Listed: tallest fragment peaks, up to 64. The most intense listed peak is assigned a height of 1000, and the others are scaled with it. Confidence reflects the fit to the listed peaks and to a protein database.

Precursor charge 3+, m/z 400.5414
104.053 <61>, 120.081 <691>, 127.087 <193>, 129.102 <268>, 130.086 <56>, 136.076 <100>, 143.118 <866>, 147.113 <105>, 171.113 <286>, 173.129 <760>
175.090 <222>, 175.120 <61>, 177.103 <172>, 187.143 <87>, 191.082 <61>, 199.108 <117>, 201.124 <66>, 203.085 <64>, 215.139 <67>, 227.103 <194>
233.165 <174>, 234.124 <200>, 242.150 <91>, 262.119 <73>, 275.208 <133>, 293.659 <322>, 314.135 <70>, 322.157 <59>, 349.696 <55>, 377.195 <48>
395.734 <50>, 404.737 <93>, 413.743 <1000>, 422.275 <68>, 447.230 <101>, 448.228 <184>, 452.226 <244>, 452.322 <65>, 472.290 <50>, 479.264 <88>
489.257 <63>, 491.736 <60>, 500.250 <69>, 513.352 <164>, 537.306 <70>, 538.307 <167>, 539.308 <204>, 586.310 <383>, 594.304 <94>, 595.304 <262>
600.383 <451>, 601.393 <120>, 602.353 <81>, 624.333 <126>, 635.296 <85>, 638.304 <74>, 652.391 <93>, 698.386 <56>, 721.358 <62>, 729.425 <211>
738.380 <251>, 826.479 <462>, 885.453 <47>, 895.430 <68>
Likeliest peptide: SINFNSDFKK - 0.99
Modifications: none | Chemical formula: C54H82N14O17 | Mass error: +3.4 ppm | Protein's organism: Cellulophaga lytica | Order not shown by the fragments: S1-I2
Marked peaks:
104.053 <61> (?), 120.081 <691> (imm(F)), 127.087 <193> (?), 129.102 <268> (y1-H2O), 130.086 <56> (y1-NH3), 136.076 <100> (?), 143.118 <866> (?), 147.113 <105> (y1), 171.113 <286> (?), 173.129 <760> (a2)
175.090 <222> (?), 175.120 <61> (?), 177.103 <172> (?), 187.143 <87> (?), 191.082 <61> (?), 199.108 <117> (?), 201.124 <66> (b2), 203.085 <64> (?), 215.139 <67> (?), 227.103 <194> (?)
233.165 <174> (?), 234.124 <200> (?), 242.150 <91> (?), 262.119 <73> (?), 275.208 <133> (y2), 293.659 <322> (?), 314.135 <70> (?), 322.157 <59> (?), 349.696 <55> (?), 377.195 <48> (?)
395.734 <50> (?), 404.737 <93> (?), 413.743 <1000> (?), 422.275 <68> (y3), 447.230 <101> (?), 448.228 <184> (?), 452.226 <244> (?), 452.322 <65> (?), 472.290 <50> (?), 479.264 <88> (?)
489.257 <63> (?), 491.736 <60> (y8-NH3(2+)), 500.250 <69> (y8(2+)), 513.352 <164> (?), 537.306 <70> (y4), 538.307 <167> (?), 539.308 <204> (?), 586.310 <383> (?), 594.304 <94> (?), 595.304 <262> (?)
600.383 <451> (?), 601.393 <120> (?), 602.353 <81> (?), 624.333 <126> (y5), 635.296 <85> (?), 638.304 <74> (?), 652.391 <93> (?), 698.386 <56> (?), 721.358 <62> (y6-NH3), 729.425 <211> (?)
738.380 <251> (y6), 826.479 <462> (?), 885.453 <47> (y7), 895.430 <68> (?)
Apparently also in the isolation window: GLAMPESPIRK (3+), giving b2 = 171.11, b3 = 242.15, y4 = 513.35, y5 = 600.38, y6 = 729.43, y7 = 826.48

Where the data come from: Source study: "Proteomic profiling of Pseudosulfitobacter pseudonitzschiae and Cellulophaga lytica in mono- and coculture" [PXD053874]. Organisms in this study: Cellulophaga lytica and Pseudosulfitobacter pseudonitzschiae. Conditions of this sample: material: cells from agar colonies; medium: RMAR agar (1.2% agar). The protease used was trypsin. The mass spectrometer used was Orbitrap Exploris 480, with HCD as the fragmentation method.